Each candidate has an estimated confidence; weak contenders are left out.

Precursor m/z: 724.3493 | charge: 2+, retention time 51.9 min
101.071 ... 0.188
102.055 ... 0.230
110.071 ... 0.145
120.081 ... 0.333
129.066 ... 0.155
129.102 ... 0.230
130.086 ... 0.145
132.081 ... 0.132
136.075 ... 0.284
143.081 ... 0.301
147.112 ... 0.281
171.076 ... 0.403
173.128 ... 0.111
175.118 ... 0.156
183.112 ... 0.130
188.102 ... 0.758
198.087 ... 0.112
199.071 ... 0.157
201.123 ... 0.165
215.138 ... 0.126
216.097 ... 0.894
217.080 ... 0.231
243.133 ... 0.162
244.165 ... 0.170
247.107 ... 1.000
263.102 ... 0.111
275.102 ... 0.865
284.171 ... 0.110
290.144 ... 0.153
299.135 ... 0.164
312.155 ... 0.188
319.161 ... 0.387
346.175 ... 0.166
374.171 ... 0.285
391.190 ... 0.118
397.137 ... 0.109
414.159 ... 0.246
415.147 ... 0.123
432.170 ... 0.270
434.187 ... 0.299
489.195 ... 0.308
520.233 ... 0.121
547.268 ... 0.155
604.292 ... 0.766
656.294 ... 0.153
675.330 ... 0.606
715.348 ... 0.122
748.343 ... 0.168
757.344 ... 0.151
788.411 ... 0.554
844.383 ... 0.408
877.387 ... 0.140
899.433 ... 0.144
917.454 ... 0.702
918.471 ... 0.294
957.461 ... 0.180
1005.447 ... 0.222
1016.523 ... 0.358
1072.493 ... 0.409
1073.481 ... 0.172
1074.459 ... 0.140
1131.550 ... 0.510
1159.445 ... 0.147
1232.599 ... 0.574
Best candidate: NTTDVELAGLDGDK [high]
Elemental formula: C59H98N16O26
Calculated monoisotopic mass: 1446.6838 Da
Explained intensity: 53%
Backbone bonds with an ion: 11 of 13
Source protein: Protein transport protein Sec24C (SEC24C, P53992)
Precursor neutral mass: 1446.684 Da
Assignments: b2 (216.097), y6 (604.292), a2 (188.102), y9 (917.454), y7 (675.330), y12 (1232.599), y8 (788.411), y11 (1131.550), y3 (319.161), y10 (1016.523), y4 (434.187), y1 (147.112), b4 (432.170), b4-H2O (414.159), int TD (217.080), Imm-E (102.055), y1-H2O (129.102), int AG-CO (101.071), b3-H2O (299.135), int EL (243.133), b2-NH3 (199.071), y5 (547.268), int AG (129.066), y1-NH3 (130.086), int EL-CO (215.138), b4-NH3 (415.147), p-H2O++ (715.348), b2-H2O (198.087)

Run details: Sample origin: Homo sapiens. Conditions of this sample: strain: K562; treatment: none (nuclear proteome); extract: nuclear extract, FASP digest; method: label-free, SAX fractionation; fraction: SAX pH 3. Method used for fragmentation: HCD.